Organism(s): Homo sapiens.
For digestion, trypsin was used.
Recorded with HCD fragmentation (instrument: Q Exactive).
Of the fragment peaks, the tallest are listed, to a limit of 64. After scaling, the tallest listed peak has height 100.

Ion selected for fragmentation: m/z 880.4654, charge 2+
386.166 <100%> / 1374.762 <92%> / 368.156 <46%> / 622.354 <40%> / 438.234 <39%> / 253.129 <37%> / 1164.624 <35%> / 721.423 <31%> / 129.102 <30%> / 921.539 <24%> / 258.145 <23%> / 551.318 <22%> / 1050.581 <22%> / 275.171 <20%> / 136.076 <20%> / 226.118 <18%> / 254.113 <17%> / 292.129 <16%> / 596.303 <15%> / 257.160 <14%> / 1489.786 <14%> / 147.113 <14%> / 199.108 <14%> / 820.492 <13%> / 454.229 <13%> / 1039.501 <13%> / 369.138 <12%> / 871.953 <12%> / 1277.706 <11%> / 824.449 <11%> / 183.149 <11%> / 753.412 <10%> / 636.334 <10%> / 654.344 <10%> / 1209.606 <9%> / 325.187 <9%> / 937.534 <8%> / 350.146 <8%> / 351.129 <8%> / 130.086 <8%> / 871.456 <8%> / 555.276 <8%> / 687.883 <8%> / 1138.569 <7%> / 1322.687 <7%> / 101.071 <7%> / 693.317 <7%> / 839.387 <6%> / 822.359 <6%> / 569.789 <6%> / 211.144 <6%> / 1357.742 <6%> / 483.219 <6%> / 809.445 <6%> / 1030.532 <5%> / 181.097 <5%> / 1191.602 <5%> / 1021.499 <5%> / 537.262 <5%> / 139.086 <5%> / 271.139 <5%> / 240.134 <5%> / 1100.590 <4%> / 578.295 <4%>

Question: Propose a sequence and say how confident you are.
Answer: [Formyl]-NKDPLNETVVALYQK
Match confidence: probable

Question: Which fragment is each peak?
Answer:
Imm-Q 101.07
y1-H2O 129.10
y1-NH3 130.09
Imm-Y 136.08
y1 147.11
internal PL-CO 183.15
internal PL 211.14
b2-H2O 253.13
b2-NH3 254.11
y2-H2O 257.16
y2-NH3 258.15
b2 271.14
y2 275.17
internal YQ 292.13
internal PLN 325.19
b3-H2O 368.16
b3-NH3 369.14
b3 386.17
y3 438.23
internal PLNE 454.23
b4 483.22
y4 551.32
internal PLNET 555.28
b10 2+ 569.79
b5-H2O 578.30
b5 596.30
y5 622.35
internal PLNETV 654.34
y12 2+ 687.88
b6-NH3 693.32
y6 721.42
y14 2+ 809.45
y7 820.49
b7-NH3 822.36
b7 839.39
prec-H2O 2+ 871.46
prec-NH3 2+ 871.95
y8 921.54
b9-H2O 1021.50
b9 1039.50
y9 1050.58
b10 1138.57
y10 1164.62
b11-H2O 1191.60
b11 1209.61
y11 1277.71
b12 1322.69
y12-NH3 1357.74
y12 1374.76
y13 1489.79

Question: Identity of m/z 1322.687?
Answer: The ion b12 accounts for m/z 1322.687: the first 12 residues (NKDPLNETVVAL), charge 1+.

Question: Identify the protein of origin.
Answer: Myosin-6 (MYH6, P13533), residues 598 to 612.

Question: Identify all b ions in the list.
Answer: b2, b3, b4, b5, b7, b9, b10, b11 and b12.